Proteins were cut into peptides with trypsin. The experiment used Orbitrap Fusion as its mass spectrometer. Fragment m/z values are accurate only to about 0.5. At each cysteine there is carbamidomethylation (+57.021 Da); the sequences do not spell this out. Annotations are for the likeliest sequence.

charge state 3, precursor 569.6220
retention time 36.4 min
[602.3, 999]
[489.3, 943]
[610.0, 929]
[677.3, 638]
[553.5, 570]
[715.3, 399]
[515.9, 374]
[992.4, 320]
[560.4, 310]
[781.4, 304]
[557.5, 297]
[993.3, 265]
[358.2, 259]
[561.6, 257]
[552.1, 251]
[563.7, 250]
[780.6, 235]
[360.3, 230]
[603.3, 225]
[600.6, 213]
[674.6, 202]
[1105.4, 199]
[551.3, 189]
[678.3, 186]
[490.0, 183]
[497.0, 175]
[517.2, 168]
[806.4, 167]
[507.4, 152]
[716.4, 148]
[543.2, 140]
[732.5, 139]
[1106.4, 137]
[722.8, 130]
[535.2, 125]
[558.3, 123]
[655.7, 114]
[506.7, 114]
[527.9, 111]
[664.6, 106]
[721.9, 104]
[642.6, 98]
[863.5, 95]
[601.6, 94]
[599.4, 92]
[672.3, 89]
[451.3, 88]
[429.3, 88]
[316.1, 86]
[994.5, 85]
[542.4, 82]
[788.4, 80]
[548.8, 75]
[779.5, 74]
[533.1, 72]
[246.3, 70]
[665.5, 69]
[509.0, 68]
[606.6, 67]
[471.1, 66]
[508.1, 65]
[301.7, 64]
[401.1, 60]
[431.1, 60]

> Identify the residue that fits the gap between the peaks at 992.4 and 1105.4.
The gap is 113.0, which matches leucine or isoleucine (L/I), residue mass 113.1.

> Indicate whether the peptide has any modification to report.
The answer is no.

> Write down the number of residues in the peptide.
The peptide is 15 residues long.

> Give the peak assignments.
246.3: y2 +VK; 360.3: y3 +N; 489.3: y4 +E; 602.3: y5 +L; 301.7: y5++; 715.3: y6 +L; 358.2: y6++; 451.3: y8++ +GE; 515.9: y9++ +E; 677.3: b6; 806.4: b7 +E; 863.5: b8 +G; 992.4: b9 +E; 1105.4: b10 +L; 553.5: b10++; 610.0: b11++ +L; 674.6: b12++ +E; 471.1: y4-H2O; 603.3: y5 13C; 678.3: b6 13C; 716.4: y6 13C; 1106.4: b10 13C

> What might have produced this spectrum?
- YDVEGLEGELLENVK (confidence 99%)

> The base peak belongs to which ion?
m/z 602.3 is identified as y5, representing the last 5 residues (LENVK), charge 1+.